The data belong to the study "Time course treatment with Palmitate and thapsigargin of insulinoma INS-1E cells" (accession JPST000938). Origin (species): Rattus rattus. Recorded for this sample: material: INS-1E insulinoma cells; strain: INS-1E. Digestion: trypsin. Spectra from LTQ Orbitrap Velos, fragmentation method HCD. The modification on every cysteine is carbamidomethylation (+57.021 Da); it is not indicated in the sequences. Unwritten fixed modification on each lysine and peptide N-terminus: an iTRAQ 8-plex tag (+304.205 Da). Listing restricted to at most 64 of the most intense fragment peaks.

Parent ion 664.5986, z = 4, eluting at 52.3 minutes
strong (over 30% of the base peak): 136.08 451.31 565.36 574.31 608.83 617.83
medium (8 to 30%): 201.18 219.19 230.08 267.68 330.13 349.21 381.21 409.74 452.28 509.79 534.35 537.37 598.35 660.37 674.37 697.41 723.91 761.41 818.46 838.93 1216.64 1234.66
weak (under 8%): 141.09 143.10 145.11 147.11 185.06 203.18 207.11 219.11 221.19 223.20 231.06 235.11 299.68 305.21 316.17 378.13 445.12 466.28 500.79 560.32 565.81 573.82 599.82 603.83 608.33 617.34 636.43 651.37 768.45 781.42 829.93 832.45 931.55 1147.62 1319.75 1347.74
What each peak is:
m/z 136.08: Imm-Y
m/z 207.11: internal-AY-CO
m/z 219.11: internal-FA
m/z 231.06: internal-N[+0.9840]D
m/z 235.11: internal-AY
m/z 267.68: y2-CH4SO^2
m/z 299.68: y2^2
m/z 305.21: whole tag
m/z 330.13: internal-VN[+0.9840]D
m/z 349.21: y3-CH4SO^2
m/z 378.13: internal-N[+0.9840]DF
m/z 381.21: y3^2
m/z 409.74: b4^2
m/z 451.31: y1
m/z 466.28: b5^2
m/z 500.79: b6-H2O^2
m/z 509.79: b6^2
m/z 534.35: y2-CH4SO
m/z 574.31: b7^2
m/z 598.35: y2
m/z 608.83: b8-H2O^2
m/z 617.83: b8^2
m/z 674.37: b9^2
m/z 697.41: y3-CH4SO
m/z 723.91: b10^2
m/z 761.41: y3
m/z 768.45: y4-CH4SO
m/z 781.42: b11^2
m/z 818.46: b4
m/z 829.93: b12-H2O^2
m/z 832.45: y4
m/z 838.93: b12^2
m/z 931.55: b5
m/z 1147.62: b7
m/z 1216.64: b8-H2O
m/z 1234.66: b8
m/z 1319.75: a9
m/z 1347.74: b9
First choice: RLEDLSESIVN[+0.9840]DFAYM[+15.9949]K, probability 0.98
Calculated mass: 2654.3723 Da
Intensity explained: 75%
Bond coverage: 13 of 16
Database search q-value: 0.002
Protein match: Transmembrane emp24 domain-containing protein 10 (Tmed10, Q63584)
Location: 153-169
Neutral mass: 2654.365 Da
Order not shown by the fragments: R1-D4